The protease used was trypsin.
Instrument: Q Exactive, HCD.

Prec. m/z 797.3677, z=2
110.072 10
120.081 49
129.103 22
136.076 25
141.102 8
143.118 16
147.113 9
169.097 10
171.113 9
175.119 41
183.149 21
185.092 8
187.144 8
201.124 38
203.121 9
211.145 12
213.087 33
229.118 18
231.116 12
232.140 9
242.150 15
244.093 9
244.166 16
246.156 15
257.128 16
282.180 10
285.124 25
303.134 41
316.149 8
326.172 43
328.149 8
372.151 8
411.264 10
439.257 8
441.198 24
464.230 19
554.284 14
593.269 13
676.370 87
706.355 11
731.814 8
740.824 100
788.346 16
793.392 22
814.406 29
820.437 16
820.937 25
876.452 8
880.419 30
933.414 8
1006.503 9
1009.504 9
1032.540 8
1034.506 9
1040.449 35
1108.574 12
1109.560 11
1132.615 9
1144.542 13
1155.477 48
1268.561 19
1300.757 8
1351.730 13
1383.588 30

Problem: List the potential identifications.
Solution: LPDLN(+0.98)C(+57.02)TSVESAMR
Confidence in the match: 98%

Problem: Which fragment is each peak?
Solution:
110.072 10 ?
120.081 49 ?
129.103 22 ?
136.076 25 ?
141.102 8 ?
143.118 16 ?
147.113 9 ?
169.097 10 ?
171.113 9 ?
175.119 41 y1
183.149 21 a2
185.092 8 ?
187.144 8 ?
201.124 38 ?
203.121 9 ?
211.145 12 b2
213.087 33 ?
229.118 18 ?
231.116 12 ?
232.140 9 ?
242.150 15 ?
244.093 9 ?
244.166 16 ?
246.156 15 ?
257.128 16 ?
282.180 10 ?
285.124 25 ?
303.134 41 ?
316.149 8 int(SVE)
326.172 43 b3
328.149 8 ?
372.151 8 ?
411.264 10 ?
439.257 8 b4
441.198 24 int(PDLN(+0.98))
464.230 19 y4
554.284 14 b5
593.269 13 y5
676.370 87 ?
706.355 11 ?
731.814 8 y13-H2O 2+
740.824 100 y13 2+
788.346 16 ?
793.392 22 ?
814.406 29 ?
820.437 16 ?
820.937 25 ?
876.452 8 ?
880.419 30 y8
933.414 8 ?
1006.503 9 ?
1009.504 9 ?
1032.540 8 ?
1034.506 9 ?
1040.449 35 y9
1108.574 12 ?
1109.560 11 ?
1132.615 9 ?
1144.542 13 ?
1155.477 48 y10
1268.561 19 y11
1300.757 8 ?
1351.730 13 ?
1383.588 30 y12

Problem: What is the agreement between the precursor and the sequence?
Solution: The mass error is +2.1 ppm, as the calculated m/z is 797.3660.

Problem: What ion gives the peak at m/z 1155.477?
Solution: What appears at m/z 1155.477 is y10, namely the last 10 residues (NCTSVESAMR), charge 1+.

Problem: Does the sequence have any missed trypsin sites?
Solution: No.

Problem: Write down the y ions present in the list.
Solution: y1, y4, y5, y8, y9, y10, y11, y12 and y13.